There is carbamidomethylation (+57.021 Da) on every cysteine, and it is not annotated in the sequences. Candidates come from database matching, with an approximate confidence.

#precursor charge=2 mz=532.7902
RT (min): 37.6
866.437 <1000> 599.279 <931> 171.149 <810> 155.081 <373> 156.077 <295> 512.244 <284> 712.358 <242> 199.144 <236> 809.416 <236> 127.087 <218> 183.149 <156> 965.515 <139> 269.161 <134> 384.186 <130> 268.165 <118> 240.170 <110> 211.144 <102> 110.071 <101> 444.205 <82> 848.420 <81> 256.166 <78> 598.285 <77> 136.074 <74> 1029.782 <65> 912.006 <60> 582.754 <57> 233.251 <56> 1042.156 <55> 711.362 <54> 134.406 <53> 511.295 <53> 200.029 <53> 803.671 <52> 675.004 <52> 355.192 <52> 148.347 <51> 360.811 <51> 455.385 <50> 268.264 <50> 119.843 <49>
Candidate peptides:
- VVGPISGADLH, 99%
PTMs: none; Chemical formula: C47H77N13O15; Intensity explained: 80%; Backbone bonds with an ion: 8 of 10; Neutral mass: 1063.566 Da; Order not shown by the fragments: G7-A8
Peak labels:
866.437 <1000> [y9] 599.279 <931> [y6] 171.149 <810> [a2] 155.081 <373> [internal-GP] 156.077 <295> [y1] 512.244 <284> [y5] 712.358 <242> [y7] 199.144 <236> [b2] 809.416 <236> [y8] 127.087 <218> [internal-GP-CO] 183.149 <156> [internal-PI-CO] 965.515 <139> [?] 269.161 <134> [y2] 384.186 <130> [y3] 268.165 <118> [internal-GPI] 240.170 <110> [?] 211.144 <102> [internal-PI] 110.071 <101> [immonium H] 444.205 <82> [?] 848.420 <81> [y9-H2O] 256.166 <78> [b3] 598.285 <77> [?] 136.074 <74> [?] 1029.782 <65> [?] 912.006 <60> [?] 582.754 <57> [?] 233.251 <56> [?] 1042.156 <55> [?] 711.362 <54> [?] 134.406 <53> [?] 511.295 <53> [?] 200.029 <53> [?] 803.671 <52> [?] 675.004 <52> [?] 355.192 <52> [?] 148.347 <51> [?] 360.811 <51> [?] 455.385 <50> [?] 268.264 <50> [?] 119.843 <49> [?]

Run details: Material from Homo sapiens was analysed. Fragmentation type: HCD.